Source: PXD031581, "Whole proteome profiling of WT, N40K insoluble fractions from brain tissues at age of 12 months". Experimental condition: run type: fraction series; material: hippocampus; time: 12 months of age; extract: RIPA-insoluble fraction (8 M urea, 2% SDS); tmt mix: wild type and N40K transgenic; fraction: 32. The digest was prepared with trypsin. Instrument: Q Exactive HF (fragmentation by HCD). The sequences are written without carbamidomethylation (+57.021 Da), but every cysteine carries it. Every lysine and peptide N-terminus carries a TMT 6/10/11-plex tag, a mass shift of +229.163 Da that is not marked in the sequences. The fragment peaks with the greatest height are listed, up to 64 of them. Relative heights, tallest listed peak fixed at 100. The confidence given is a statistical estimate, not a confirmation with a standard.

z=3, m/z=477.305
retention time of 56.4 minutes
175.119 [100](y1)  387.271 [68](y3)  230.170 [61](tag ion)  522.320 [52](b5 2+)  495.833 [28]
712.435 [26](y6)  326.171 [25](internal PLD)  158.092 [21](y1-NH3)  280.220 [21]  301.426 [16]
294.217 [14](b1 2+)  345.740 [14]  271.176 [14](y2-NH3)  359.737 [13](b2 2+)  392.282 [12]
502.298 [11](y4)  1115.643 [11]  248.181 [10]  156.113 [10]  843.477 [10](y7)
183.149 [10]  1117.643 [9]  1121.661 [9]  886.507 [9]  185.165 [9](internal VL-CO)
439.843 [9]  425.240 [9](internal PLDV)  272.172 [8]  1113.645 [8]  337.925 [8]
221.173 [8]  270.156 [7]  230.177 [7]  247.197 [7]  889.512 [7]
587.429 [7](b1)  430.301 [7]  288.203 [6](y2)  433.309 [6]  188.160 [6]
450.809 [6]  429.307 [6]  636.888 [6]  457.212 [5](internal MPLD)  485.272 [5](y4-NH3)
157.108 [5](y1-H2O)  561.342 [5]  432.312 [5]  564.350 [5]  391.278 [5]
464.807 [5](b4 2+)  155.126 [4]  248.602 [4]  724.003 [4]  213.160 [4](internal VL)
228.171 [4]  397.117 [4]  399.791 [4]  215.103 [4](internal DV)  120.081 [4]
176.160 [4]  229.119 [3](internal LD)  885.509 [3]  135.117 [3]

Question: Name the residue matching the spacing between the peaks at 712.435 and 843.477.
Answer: Delta = 131.042; match: methionine (M) (residue mass 131.040).

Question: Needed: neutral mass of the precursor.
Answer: A neutral mass of 1428.893 Da follows from (m/z − 1.00728) × 3.

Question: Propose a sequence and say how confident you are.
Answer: KMPLDVLR
Match probability: 99%

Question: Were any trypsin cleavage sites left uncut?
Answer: Count: 1. Location: after K1.